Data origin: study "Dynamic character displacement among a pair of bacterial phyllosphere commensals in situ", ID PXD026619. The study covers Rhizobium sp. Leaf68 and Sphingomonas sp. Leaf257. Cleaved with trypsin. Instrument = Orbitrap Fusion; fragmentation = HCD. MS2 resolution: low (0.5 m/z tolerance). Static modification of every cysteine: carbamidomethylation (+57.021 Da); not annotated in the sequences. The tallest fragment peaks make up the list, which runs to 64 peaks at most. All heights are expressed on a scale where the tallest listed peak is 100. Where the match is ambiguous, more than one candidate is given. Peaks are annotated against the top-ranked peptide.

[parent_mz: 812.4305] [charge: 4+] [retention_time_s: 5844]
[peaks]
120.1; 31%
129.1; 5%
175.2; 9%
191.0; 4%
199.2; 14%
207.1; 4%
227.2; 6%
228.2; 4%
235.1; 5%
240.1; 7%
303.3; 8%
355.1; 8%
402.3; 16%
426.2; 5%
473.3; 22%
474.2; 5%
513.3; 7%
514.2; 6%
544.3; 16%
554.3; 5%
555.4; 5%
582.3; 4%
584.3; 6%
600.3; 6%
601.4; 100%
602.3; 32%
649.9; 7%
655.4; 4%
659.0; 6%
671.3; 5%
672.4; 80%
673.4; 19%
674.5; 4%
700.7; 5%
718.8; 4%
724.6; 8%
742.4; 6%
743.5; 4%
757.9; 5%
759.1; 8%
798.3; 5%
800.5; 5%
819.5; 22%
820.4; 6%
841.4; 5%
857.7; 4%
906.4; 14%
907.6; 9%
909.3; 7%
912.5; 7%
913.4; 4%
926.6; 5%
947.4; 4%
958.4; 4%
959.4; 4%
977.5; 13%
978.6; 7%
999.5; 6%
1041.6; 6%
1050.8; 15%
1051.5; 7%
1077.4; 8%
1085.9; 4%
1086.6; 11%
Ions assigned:
601.4,y6
672.4,y7
602.3,y6 M+1
120.1,F immonium
819.5,y8
473.3,y4
673.4,y7 M+1
544.3,y5
402.3,y3
1050.8,b22^2+
199.2,a2
906.4,y9
977.5,y10
907.6,y9 M+1
175.2,y1
1077.4,b23-H2O^2+
303.3,y2
513.3,b5
978.6,y10 M+1
600.3,b6
820.4,y8 M+1
227.2,b2
474.2,y4 M+1
800.5,b17-H2O^2+
926.6,b10-H2O
582.3,b6-H2O
Peptide: LLTNASSASVDLSGLSTKPAADAVASFAGAAVQR
Probability: 0.90
Modifications: none; Molecular formula: C139H232N40O49; Mass error: +1.1 ppm; Explained intensity: 70%; Cleavages seen: 14 of 33; Residues whose order the peaks leave open: T3-A5, S7-D22, A23-V24